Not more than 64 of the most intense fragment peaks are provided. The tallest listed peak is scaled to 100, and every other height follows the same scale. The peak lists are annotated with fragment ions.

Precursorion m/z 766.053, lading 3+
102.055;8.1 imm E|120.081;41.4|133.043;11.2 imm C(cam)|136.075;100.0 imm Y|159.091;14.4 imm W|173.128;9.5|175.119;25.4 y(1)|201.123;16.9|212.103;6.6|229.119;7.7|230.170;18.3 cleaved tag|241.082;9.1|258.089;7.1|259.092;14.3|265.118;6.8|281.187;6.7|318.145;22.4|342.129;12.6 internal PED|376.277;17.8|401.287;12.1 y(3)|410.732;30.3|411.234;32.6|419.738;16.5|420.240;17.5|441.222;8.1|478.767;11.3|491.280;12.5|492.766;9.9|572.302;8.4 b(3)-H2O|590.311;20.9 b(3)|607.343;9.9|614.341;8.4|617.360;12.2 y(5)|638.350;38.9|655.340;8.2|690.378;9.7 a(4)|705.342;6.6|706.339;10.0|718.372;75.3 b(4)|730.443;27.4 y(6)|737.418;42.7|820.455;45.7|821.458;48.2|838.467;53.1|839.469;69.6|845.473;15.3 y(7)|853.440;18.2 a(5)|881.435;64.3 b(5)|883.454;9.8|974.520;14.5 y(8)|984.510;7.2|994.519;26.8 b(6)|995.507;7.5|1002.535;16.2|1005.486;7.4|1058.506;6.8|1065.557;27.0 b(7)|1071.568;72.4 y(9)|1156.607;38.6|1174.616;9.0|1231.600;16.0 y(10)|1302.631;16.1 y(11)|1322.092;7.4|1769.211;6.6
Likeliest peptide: [+229.1629]-SWSQYLAC[+57.0215]PEDISELLR, 99%
Modifications: a TMT 6/10/11-plex tag on the N-terminus and carbamidomethylation on C8
Calculated mass: 2295.1408 Da
Intensity explained: 45%
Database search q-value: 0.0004
Protein: Huntingtin interacting protein 1 (HIP1, A0ABI7WAI4)

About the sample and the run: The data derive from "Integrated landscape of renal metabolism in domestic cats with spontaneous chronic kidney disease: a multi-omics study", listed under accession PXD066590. The analysed material came from Felis catus. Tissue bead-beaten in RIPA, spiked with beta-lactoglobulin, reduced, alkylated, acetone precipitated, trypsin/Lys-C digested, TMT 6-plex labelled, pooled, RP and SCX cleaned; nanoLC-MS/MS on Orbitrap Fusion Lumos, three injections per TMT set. Conditions of this sample: material: kidney medulla. The protease used was trypsin. Instrument = Orbitrap Fusion Lumos.